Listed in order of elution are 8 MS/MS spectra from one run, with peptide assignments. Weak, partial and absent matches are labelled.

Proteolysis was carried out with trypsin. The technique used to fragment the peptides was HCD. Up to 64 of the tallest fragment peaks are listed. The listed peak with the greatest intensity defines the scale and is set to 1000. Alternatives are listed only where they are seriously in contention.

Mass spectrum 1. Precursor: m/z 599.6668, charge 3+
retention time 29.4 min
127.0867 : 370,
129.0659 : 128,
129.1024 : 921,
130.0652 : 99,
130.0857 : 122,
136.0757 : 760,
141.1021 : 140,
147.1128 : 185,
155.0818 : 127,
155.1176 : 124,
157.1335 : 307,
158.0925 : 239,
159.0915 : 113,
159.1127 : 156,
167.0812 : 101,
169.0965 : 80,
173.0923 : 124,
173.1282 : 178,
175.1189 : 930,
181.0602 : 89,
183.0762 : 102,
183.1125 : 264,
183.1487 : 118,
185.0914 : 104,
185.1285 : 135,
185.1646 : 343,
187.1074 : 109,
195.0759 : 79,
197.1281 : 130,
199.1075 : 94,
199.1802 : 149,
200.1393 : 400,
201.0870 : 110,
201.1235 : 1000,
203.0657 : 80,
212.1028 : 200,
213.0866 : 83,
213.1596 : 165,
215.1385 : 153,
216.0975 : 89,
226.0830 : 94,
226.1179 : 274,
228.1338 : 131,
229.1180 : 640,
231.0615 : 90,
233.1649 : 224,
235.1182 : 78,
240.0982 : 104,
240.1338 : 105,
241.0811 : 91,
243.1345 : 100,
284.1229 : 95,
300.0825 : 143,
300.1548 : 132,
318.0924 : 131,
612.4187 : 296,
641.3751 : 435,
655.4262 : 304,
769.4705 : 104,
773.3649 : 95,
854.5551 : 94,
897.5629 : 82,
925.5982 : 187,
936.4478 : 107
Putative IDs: unassigned

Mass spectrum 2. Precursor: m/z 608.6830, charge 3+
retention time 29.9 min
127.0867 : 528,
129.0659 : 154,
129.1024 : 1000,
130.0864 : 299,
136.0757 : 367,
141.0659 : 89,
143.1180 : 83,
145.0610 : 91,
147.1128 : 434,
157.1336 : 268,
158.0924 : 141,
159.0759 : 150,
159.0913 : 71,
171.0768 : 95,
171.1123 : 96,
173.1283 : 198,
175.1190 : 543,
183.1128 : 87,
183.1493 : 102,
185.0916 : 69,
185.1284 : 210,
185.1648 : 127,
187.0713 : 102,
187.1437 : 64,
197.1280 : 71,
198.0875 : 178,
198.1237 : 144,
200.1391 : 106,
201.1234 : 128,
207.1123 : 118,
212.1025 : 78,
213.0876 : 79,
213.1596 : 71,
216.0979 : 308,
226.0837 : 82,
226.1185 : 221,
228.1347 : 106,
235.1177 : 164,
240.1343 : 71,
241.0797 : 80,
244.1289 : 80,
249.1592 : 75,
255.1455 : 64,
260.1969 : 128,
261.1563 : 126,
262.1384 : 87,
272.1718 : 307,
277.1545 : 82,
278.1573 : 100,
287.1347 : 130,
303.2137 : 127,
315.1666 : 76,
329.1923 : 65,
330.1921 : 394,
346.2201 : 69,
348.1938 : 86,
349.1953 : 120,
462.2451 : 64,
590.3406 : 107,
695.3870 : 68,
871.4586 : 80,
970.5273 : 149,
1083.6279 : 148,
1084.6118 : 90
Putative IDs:
1. IAK[+43.0058]ASGAVIVNRPDELK, very low, 30%
2. [+43.0058]-IAKASGAVIVNRPDELK, very low, 5%
Localization is not certain.
Fragment assignments under the best match:
127.0867 : 528 (?),
129.0659 : 154 (?),
129.1024 : 1000 (y1-H2O+),
130.0864 : 299 (y1-NH3+),
136.0757 : 367 (?),
141.0659 : 89 (?),
143.1180 : 83 (?),
145.0610 : 91 (?),
147.1128 : 434 (y1+),
157.1336 : 268 (a2+),
158.0924 : 141 (?),
159.0759 : 150 (?),
159.0913 : 71 (?),
171.0768 : 95 (?),
171.1123 : 96 (?),
173.1283 : 198 (?),
175.1190 : 543 (?),
183.1128 : 87 (?),
183.1493 : 102 (?),
185.0916 : 69 (?),
185.1284 : 210 (b2+),
185.1648 : 127 (?),
187.0713 : 102 (?),
187.1437 : 64 (?),
197.1280 : 71 (?),
198.0875 : 178 (?),
198.1237 : 144 (?),
200.1391 : 106 (?),
201.1234 : 128 (?),
207.1123 : 118 (?),
212.1025 : 78 (?),
213.0876 : 79 (?),
213.1596 : 71 (?),
216.0979 : 308 (?),
226.0837 : 82 (?),
226.1185 : 221 (?),
228.1347 : 106 (?),
235.1177 : 164 (?),
240.1343 : 71 (?),
241.0797 : 80 (?),
244.1289 : 80 (?),
249.1592 : 75 (?),
255.1455 : 64 (?),
260.1969 : 128 (y2+),
261.1563 : 126 (?),
262.1384 : 87 (?),
272.1718 : 307 (?),
277.1545 : 82 (b6-H2O++),
278.1573 : 100 (?),
287.1347 : 130 (?),
303.2137 : 127 (?),
315.1666 : 76 (?),
329.1923 : 65 (?),
330.1921 : 394 (?),
346.2201 : 69 (?),
348.1938 : 86 (?),
349.1953 : 120 (?),
462.2451 : 64 (?),
590.3406 : 107 (?),
695.3870 : 68 (?),
871.4586 : 80 (y7+),
970.5273 : 149 (y8+),
1083.6279 : 148 (y9+),
1084.6118 : 90 (?)

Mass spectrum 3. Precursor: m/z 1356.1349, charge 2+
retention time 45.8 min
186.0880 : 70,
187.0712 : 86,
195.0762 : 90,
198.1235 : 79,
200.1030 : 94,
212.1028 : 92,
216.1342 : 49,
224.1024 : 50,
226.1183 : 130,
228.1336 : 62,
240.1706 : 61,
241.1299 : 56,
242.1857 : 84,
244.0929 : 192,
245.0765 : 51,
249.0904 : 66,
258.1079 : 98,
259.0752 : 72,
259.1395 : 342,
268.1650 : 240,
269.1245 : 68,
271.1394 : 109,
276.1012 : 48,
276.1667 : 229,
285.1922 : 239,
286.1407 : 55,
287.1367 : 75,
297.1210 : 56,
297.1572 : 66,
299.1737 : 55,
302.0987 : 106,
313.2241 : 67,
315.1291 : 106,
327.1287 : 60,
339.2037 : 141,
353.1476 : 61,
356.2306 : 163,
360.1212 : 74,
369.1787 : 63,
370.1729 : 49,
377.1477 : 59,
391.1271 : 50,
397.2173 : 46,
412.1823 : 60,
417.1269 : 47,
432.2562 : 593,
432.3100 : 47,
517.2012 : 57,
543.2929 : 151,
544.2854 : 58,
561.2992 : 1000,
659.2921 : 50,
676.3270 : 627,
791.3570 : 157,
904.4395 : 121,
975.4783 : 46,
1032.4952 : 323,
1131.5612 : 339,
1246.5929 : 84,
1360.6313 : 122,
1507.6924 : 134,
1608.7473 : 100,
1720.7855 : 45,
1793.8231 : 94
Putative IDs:
1. LK[+43.0058]AADQM[+15.9949]TGQTFNDVGALDDEGVTR, moderate, 70%
2. [+43.0058]-LKAADQM[+15.9949]TGQTFNDVGALDDEGVTR, very low, 15%
Localization is not certain.
Fragment assignments under the best match:
186.0880 : 70 (internal GQ),
187.0712 : 86 (internal AD),
195.0762 : 90 (?),
198.1235 : 79 (?),
200.1030 : 94 (?),
212.1028 : 92 (?),
216.1342 : 49 (?),
224.1024 : 50 (?),
226.1183 : 130 (?),
228.1336 : 62 (internal VGA),
240.1706 : 61 (?),
241.1299 : 56 (?),
242.1857 : 84 (?),
244.0929 : 192 (internal DQ),
245.0765 : 51 (internal DE),
249.0904 : 66 (internal M[+15.9949]T),
258.1079 : 98 (internal AAD),
259.0752 : 72 (?),
259.1395 : 342 (y2-NH3+),
268.1650 : 240 (b2-NH3+),
269.1245 : 68 (internal TGQ-H2O),
271.1394 : 109 (?),
276.1012 : 48 (internal QM[+15.9949]),
276.1667 : 229 (y2+),
285.1922 : 239 (b2+),
286.1407 : 55 (internal EGV),
287.1367 : 75 (internal TGQ),
297.1210 : 56 (?),
297.1572 : 66 (?),
299.1737 : 55 (?),
302.0987 : 106 (internal DEG),
313.2241 : 67 (?),
315.1291 : 106 (internal ADQ),
327.1287 : 60 (?),
339.2037 : 141 (b3-NH3+),
353.1476 : 61 (?),
356.2306 : 163 (b3+),
360.1212 : 74 (?),
369.1787 : 63 (?),
370.1729 : 49 (?),
377.1477 : 59 (internal QM[+15.9949]T),
391.1271 : 50 (internal DQM[+15.9949]),
397.2173 : 46 (?),
412.1823 : 60 (?),
417.1269 : 47 (internal DDEG),
432.2562 : 593 (y4+),
432.3100 : 47 (?),
517.2012 : 57 (?),
543.2929 : 151 (y5-H2O+),
544.2854 : 58 (?),
561.2992 : 1000 (y5+),
659.2921 : 50 (y6-NH3+),
676.3270 : 627 (y6+),
791.3570 : 157 (y7+),
904.4395 : 121 (y8+),
975.4783 : 46 (y9+),
1032.4952 : 323 (y10+),
1131.5612 : 339 (y11+),
1246.5929 : 84 (y12+),
1360.6313 : 122 (y13+),
1507.6924 : 134 (y14+),
1608.7473 : 100 (y15+),
1720.7855 : 45 (?),
1793.8231 : 94 (y17+)

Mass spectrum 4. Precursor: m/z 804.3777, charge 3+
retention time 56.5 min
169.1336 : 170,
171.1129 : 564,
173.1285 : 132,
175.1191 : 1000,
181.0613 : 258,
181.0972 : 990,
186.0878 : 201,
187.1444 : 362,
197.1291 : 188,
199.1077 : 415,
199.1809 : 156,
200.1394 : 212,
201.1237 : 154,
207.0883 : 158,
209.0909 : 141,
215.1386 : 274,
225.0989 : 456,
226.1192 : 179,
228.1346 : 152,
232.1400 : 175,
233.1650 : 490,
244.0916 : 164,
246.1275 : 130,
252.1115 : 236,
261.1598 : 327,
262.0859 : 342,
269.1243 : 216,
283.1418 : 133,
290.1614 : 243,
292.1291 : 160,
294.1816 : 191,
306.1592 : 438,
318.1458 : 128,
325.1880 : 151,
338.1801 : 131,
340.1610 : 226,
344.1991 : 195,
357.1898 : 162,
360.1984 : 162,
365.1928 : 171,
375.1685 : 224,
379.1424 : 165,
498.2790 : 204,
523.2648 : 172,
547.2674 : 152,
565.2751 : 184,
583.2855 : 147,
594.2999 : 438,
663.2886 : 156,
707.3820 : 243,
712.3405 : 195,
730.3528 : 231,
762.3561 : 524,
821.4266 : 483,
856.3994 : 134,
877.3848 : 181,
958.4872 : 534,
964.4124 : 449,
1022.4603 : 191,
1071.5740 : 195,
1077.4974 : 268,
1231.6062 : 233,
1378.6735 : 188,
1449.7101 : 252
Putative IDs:
1. HSLGSTFYEPTIISDVNNEMR selected as M+1, high, 90%
Mods: none | Elemental formula: C104H160N28O36S | Share of listed intensity explained: 29% | Bond coverage: 12 of 20 | Order not fixed by the main ion series: H1-S2, G4-T6, Y8-E9, P10-I12, N17-E19
Fragment assignments:
169.1336 : 170 (?),
171.1129 : 564 (?),
173.1285 : 132 (?),
175.1191 : 1000 (y1+),
181.0613 : 258 (?),
181.0972 : 990 (?),
186.0878 : 201 (?),
187.1444 : 362 (?),
197.1291 : 188 (?),
199.1077 : 415 (?),
199.1809 : 156 (?),
200.1394 : 212 (?),
201.1237 : 154 (?),
207.0883 : 158 (b2-H2O+),
209.0909 : 141 (?),
215.1386 : 274 (?),
225.0989 : 456 (b2+),
226.1192 : 179 (?),
228.1346 : 152 (?),
232.1400 : 175 (?),
233.1650 : 490 (?),
244.0916 : 164 (?),
246.1275 : 130 (?),
252.1115 : 236 (?),
261.1598 : 327 (?),
262.0859 : 342 (?),
269.1243 : 216 (?),
283.1418 : 133 (b6-H2O++),
290.1614 : 243 (?),
292.1291 : 160 (?),
294.1816 : 191 (?),
306.1592 : 438 (y2+),
318.1458 : 128 (?),
325.1880 : 151 (?),
338.1801 : 131 (b3+),
340.1610 : 226 (?),
344.1991 : 195 (?),
357.1898 : 162 (?),
360.1984 : 162 (?),
365.1928 : 171 (?),
375.1685 : 224 (?),
379.1424 : 165 (?),
498.2790 : 204 (?),
523.2648 : 172 (?),
547.2674 : 152 (?),
565.2751 : 184 (b6-H2O+),
583.2855 : 147 (b6+),
594.2999 : 438 (?),
663.2886 : 156 (y5+),
707.3820 : 243 (?),
712.3405 : 195 (b7-H2O+),
730.3528 : 231 (b7+),
762.3561 : 524 (y6+),
821.4266 : 483 (?),
856.3994 : 134 (?),
877.3848 : 181 (y7+),
958.4872 : 534 (?),
964.4124 : 449 (y8+),
1022.4603 : 191 (b9+),
1071.5740 : 195 (?),
1077.4974 : 268 (y9+),
1231.6062 : 233 (?),
1378.6735 : 188 (?),
1449.7101 : 252 (?)

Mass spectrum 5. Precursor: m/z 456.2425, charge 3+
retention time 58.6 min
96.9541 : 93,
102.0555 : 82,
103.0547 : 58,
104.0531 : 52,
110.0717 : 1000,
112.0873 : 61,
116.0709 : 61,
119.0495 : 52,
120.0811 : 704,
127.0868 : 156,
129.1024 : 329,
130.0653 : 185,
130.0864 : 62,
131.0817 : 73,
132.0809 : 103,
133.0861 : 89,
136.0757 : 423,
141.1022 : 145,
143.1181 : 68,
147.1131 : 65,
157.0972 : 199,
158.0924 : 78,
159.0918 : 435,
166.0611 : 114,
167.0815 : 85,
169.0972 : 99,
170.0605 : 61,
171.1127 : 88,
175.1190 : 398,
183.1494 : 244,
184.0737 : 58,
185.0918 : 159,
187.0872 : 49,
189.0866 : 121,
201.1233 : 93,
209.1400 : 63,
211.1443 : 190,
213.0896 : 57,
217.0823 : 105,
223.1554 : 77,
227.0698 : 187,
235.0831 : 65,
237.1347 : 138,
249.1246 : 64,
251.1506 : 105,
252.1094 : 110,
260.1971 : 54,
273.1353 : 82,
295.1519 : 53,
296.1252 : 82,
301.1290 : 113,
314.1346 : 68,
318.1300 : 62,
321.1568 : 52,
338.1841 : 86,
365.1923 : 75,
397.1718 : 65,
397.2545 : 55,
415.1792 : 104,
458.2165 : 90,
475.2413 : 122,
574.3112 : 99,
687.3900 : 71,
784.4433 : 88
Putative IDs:
1. PSETPAPLVHYR, very high, 99%
Mods: none | Elemental formula: C62H95N17O18 | Error: +1.1 ppm | Share of listed intensity explained: 40% | Bond coverage: 9 of 11 | Order not fixed by the main ion series: P1-S2, P5-A6
Fragment assignments:
96.9541 : 93 (?),
102.0555 : 82 (immonium E),
103.0547 : 58 (?),
104.0531 : 52 (?),
110.0717 : 1000 (immonium H),
112.0873 : 61 (immonium R-NH3),
116.0709 : 61 (?),
119.0495 : 52 (?),
120.0811 : 704 (?),
127.0868 : 156 (?),
129.1024 : 329 (?),
130.0653 : 185 (?),
130.0864 : 62 (?),
131.0817 : 73 (?),
132.0809 : 103 (?),
133.0861 : 89 (?),
136.0757 : 423 (immonium Y),
141.1022 : 145 (?),
143.1181 : 68 (?),
147.1131 : 65 (?),
157.0972 : 199 (a2+),
158.0924 : 78 (y1-NH3+),
159.0918 : 435 (?),
166.0611 : 114 (?),
167.0815 : 85 (b2-H2O+),
169.0972 : 99 (?),
170.0605 : 61 (?),
171.1127 : 88 (?),
175.1190 : 398 (y1+),
183.1494 : 244 (?),
184.0737 : 58 (?),
185.0918 : 159 (b2+),
187.0872 : 49 (?),
189.0866 : 121 (?),
201.1233 : 93 (?),
209.1400 : 63 (?),
211.1443 : 190 (?),
213.0896 : 57 (?),
217.0823 : 105 (?),
223.1554 : 77 (?),
227.0698 : 187 (?),
235.0831 : 65 (?),
237.1347 : 138 (?),
249.1246 : 64 (?),
251.1506 : 105 (?),
252.1094 : 110 (?),
260.1971 : 54 (?),
273.1353 : 82 (?),
295.1519 : 53 (?),
296.1252 : 82 (b3-H2O+),
301.1290 : 113 (?),
314.1346 : 68 (b3+),
318.1300 : 62 (internal SET),
321.1568 : 52 (y2-NH3+),
338.1841 : 86 (y2+),
365.1923 : 75 (?),
397.1718 : 65 (b4-H2O+),
397.2545 : 55 (?),
415.1792 : 104 (b4+),
458.2165 : 90 (y3-NH3+),
475.2413 : 122 (y3+),
574.3112 : 99 (y4+),
687.3900 : 71 (y5+),
784.4433 : 88 (y6+)

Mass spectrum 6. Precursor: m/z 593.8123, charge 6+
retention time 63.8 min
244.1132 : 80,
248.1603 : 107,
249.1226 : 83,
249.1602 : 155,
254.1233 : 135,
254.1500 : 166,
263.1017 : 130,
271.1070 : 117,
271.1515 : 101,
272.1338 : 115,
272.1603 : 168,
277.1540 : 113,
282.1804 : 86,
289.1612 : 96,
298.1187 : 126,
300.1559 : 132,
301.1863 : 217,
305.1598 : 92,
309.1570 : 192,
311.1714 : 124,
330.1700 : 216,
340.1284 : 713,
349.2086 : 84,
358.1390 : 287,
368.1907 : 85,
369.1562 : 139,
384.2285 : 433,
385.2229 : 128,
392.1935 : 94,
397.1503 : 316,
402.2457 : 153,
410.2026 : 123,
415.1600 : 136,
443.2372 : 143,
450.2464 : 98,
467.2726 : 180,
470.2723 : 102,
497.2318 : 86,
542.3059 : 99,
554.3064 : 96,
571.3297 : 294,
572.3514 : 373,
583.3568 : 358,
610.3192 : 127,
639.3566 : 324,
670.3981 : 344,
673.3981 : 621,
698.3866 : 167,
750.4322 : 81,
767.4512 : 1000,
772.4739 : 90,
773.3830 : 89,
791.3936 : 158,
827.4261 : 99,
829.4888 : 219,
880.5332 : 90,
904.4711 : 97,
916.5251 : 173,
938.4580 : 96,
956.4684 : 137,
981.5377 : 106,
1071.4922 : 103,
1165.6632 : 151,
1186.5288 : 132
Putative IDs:
1. IPAGTTSYLVNQDDEEDLRVVDFVIPVNRPGK selected as M+1, high, 90%
Mods: none | Elemental formula: C157H250N42O52 | Share of listed intensity explained: 29% | Bond coverage: 8 of 31 | Order not fixed by the main ion series: I1-A3, G4-Y8, V10-V24, N28-R29, P30-K32
Fragment assignments:
244.1132 : 80 (?),
248.1603 : 107 (?),
249.1226 : 83 (?),
249.1602 : 155 (?),
254.1233 : 135 (?),
254.1500 : 166 (?),
263.1017 : 130 (?),
271.1070 : 117 (?),
271.1515 : 101 (?),
272.1338 : 115 (?),
272.1603 : 168 (?),
277.1540 : 113 (?),
282.1804 : 86 (b3+),
289.1612 : 96 (?),
298.1187 : 126 (?),
300.1559 : 132 (?),
301.1863 : 217 (y3+),
305.1598 : 92 (?),
309.1570 : 192 (?),
311.1714 : 124 (internal PVN),
330.1700 : 216 (?),
340.1284 : 713 (?),
349.2086 : 84 (?),
358.1390 : 287 (?),
368.1907 : 85 (?),
369.1562 : 139 (?),
384.2285 : 433 (y7++),
385.2229 : 128 (?),
392.1935 : 94 (?),
397.1503 : 316 (?),
402.2457 : 153 (?),
410.2026 : 123 (?),
415.1600 : 136 (?),
443.2372 : 143 (?),
450.2464 : 98 (?),
467.2726 : 180 (internal PVNR),
470.2723 : 102 (internal RVVD),
497.2318 : 86 (?),
542.3059 : 99 (?),
554.3064 : 96 (y5-NH3+),
571.3297 : 294 (y5+),
572.3514 : 373 (?),
583.3568 : 358 (?),
610.3192 : 127 (b7-H2O+),
639.3566 : 324 (?),
670.3981 : 344 (y6+),
673.3981 : 621 (?),
698.3866 : 167 (?),
750.4322 : 81 (?),
767.4512 : 1000 (y7+),
772.4739 : 90 (?),
773.3830 : 89 (b8-H2O+),
791.3936 : 158 (b8+),
827.4261 : 99 (?),
829.4888 : 219 (?),
880.5332 : 90 (y8+),
904.4711 : 97 (b9+),
916.5251 : 173 (?),
938.4580 : 96 (?),
956.4684 : 137 (?),
981.5377 : 106 (?),
1071.4922 : 103 (?),
1165.6632 : 151 (?),
1186.5288 : 132 (?)

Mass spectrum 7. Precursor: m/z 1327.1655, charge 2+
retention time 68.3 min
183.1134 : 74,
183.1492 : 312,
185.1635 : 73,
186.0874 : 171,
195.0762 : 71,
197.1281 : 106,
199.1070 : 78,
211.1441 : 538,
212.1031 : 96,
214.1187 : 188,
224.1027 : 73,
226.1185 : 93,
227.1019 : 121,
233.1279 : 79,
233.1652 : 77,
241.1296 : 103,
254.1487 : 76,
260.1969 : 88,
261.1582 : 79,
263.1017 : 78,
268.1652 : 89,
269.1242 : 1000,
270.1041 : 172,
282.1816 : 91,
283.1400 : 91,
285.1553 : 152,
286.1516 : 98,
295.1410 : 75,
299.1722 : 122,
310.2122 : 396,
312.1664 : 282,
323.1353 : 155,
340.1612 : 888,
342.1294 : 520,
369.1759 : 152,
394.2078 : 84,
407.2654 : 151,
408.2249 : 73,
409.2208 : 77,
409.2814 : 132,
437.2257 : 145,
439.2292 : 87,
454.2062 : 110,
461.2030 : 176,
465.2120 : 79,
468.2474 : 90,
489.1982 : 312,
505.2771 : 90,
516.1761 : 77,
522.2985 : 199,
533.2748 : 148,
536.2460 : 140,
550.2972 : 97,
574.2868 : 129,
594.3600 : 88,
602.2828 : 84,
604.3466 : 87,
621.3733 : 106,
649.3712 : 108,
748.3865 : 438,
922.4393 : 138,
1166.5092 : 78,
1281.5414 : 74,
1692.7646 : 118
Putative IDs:
1. VNPGNAPLVVGQLLDDEC[+71.0371]PEDFIK, low, 40%
Fragment assignments:
183.1134 : 74 (?),
183.1492 : 312 (?),
185.1635 : 73 (?),
186.0874 : 171 (?),
195.0762 : 71 (?),
197.1281 : 106 (?),
199.1070 : 78 (?),
211.1441 : 538 (?),
212.1031 : 96 (?),
214.1187 : 188 (b2+),
224.1027 : 73 (?),
226.1185 : 93 (?),
227.1019 : 121 (?),
233.1279 : 79 (?),
233.1652 : 77 (?),
241.1296 : 103 (?),
254.1487 : 76 (?),
260.1969 : 88 (y2+),
261.1582 : 79 (?),
263.1017 : 78 (?),
268.1652 : 89 (?),
269.1242 : 1000 (?),
270.1041 : 172 (?),
282.1816 : 91 (?),
283.1400 : 91 (?),
285.1553 : 152 (?),
286.1516 : 98 (?),
295.1410 : 75 (?),
299.1722 : 122 (?),
310.2122 : 396 (?),
312.1664 : 282 (?),
323.1353 : 155 (?),
340.1612 : 888 (?),
342.1294 : 520 (?),
369.1759 : 152 (?),
394.2078 : 84 (?),
407.2654 : 151 (y3+),
408.2249 : 73 (?),
409.2208 : 77 (?),
409.2814 : 132 (?),
437.2257 : 145 (?),
439.2292 : 87 (?),
454.2062 : 110 (?),
461.2030 : 176 (?),
465.2120 : 79 (b5-NH3+),
468.2474 : 90 (?),
489.1982 : 312 (?),
505.2771 : 90 (?),
516.1761 : 77 (?),
522.2985 : 199 (y4+),
533.2748 : 148 (?),
536.2460 : 140 (b6-NH3+),
550.2972 : 97 (?),
574.2868 : 129 (?),
594.3600 : 88 (?),
602.2828 : 84 (?),
604.3466 : 87 (?),
621.3733 : 106 (?),
649.3712 : 108 (?),
748.3865 : 438 (y6+),
922.4393 : 138 (y7+),
1166.5092 : 78 (y9+),
1281.5414 : 74 (y10+),
1692.7646 : 118 (y14+)

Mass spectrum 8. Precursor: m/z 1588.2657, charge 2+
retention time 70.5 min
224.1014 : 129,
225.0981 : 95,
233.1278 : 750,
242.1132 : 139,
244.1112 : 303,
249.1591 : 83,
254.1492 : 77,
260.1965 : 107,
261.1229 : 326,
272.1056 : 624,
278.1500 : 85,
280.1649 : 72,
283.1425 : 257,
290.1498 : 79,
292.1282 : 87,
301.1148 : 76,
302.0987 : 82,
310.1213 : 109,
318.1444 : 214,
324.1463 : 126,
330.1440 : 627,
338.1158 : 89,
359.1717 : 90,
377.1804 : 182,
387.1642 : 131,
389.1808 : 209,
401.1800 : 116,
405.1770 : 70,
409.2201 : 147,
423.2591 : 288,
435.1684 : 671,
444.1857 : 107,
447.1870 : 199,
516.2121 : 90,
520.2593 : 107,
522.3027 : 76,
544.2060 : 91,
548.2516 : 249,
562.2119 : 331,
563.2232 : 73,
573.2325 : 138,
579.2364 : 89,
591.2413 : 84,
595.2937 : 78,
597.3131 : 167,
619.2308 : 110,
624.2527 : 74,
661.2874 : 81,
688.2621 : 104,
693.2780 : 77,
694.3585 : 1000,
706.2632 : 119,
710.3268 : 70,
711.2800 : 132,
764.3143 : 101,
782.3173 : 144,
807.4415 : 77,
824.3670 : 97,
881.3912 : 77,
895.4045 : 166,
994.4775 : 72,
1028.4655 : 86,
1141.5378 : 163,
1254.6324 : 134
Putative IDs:
1. YFSGPYGEDVIFVANDWHSALIPC[+71.0371]YLK, very low, 35%
Fragment assignments:
224.1014 : 129 (?),
225.0981 : 95 (?),
233.1278 : 750 (?),
242.1132 : 139 (?),
244.1112 : 303 (?),
249.1591 : 83 (?),
254.1492 : 77 (?),
260.1965 : 107 (y2+),
261.1229 : 326 (?),
272.1056 : 624 (?),
278.1500 : 85 (?),
280.1649 : 72 (?),
283.1425 : 257 (a2+),
290.1498 : 79 (?),
292.1282 : 87 (?),
301.1148 : 76 (?),
302.0987 : 82 (?),
310.1213 : 109 (?),
318.1444 : 214 (?),
324.1463 : 126 (?),
330.1440 : 627 (?),
338.1158 : 89 (?),
359.1717 : 90 (?),
377.1804 : 182 (?),
387.1642 : 131 (?),
389.1808 : 209 (?),
401.1800 : 116 (?),
405.1770 : 70 (?),
409.2201 : 147 (?),
423.2591 : 288 (y3+),
435.1684 : 671 (?),
444.1857 : 107 (?),
447.1870 : 199 (?),
516.2121 : 90 (?),
520.2593 : 107 (?),
522.3027 : 76 (?),
544.2060 : 91 (?),
548.2516 : 249 (?),
562.2119 : 331 (?),
563.2232 : 73 (?),
573.2325 : 138 (?),
579.2364 : 89 (?),
591.2413 : 84 (?),
595.2937 : 78 (?),
597.3131 : 167 (?),
619.2308 : 110 (?),
624.2527 : 74 (?),
661.2874 : 81 (?),
688.2621 : 104 (?),
693.2780 : 77 (?),
694.3585 : 1000 (y5+),
706.2632 : 119 (?),
710.3268 : 70 (?),
711.2800 : 132 (?),
764.3143 : 101 (?),
782.3173 : 144 (?),
807.4415 : 77 (y6+),
824.3670 : 97 (?),
881.3912 : 77 (?),
895.4045 : 166 (?),
994.4775 : 72 (?),
1028.4655 : 86 (?),
1141.5378 : 163 (?),
1254.6324 : 134 (?)